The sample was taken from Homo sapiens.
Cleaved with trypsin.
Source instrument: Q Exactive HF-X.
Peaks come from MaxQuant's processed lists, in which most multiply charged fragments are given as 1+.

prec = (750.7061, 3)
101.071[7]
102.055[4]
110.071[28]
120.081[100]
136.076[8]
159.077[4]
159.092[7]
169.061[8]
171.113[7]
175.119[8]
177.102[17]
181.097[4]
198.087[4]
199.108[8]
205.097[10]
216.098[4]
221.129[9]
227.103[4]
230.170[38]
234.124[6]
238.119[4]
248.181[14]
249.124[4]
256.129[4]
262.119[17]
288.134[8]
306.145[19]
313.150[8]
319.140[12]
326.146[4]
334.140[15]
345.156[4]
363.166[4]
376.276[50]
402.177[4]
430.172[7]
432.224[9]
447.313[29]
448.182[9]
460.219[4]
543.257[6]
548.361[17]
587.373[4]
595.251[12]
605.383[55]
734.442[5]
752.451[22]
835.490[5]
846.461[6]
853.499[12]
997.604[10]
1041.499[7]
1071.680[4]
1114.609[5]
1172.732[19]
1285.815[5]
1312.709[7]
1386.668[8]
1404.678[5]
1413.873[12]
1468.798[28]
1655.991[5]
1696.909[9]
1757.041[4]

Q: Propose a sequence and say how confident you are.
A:
1) (ac)-SGFNFGGTGAPTGGFTFGTAK(tmt), probability 0.99

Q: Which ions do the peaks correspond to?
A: 102.055 a1, 120.081 immonium F, 159.077 a2, 169.061 b2-H2O, 171.113 internal PT-CO, 177.102 internal GF-CO, 181.097 internal PT-H2O, 198.087 internal GGT-H2O, 199.108 internal PT, 205.097 internal GF, 216.098 internal GGT, 221.129 internal FT-CO, 230.170 cleaved tag, 234.124 internal FN-CO, 238.119 internal PTG-H2O, 249.124 internal FT, 256.129 internal PTG, 262.119 internal FN, 306.145 a3, 313.150 internal PTGG, 319.140 internal GFN, 334.140 b3, 363.166 internal FGGT, 376.276 y1, 430.172 b4-H2O, 447.313 y2, 448.182 b4, 460.219 internal PTGGF, 548.361 y3, 587.373 y4-H2O, 595.251 b5, 605.383 y4, 734.442 y5-H2O, 752.451 y5, 835.490 y6-H2O, 853.499 y6, 1114.609 y9, 1312.709 y11

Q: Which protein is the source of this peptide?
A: Nuclear pore glycoprotein p62 (NUP62, P37198), residues 2 to 22.

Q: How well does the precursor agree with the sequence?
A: Taking 750.7058 as the calculated m/z, the error equals +0.4 ppm.

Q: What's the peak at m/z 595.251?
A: The signal at m/z 595.251 corresponds to b5, namely the first 5 residues (SGFNF), charge 1+.

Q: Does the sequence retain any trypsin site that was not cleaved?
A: Zero.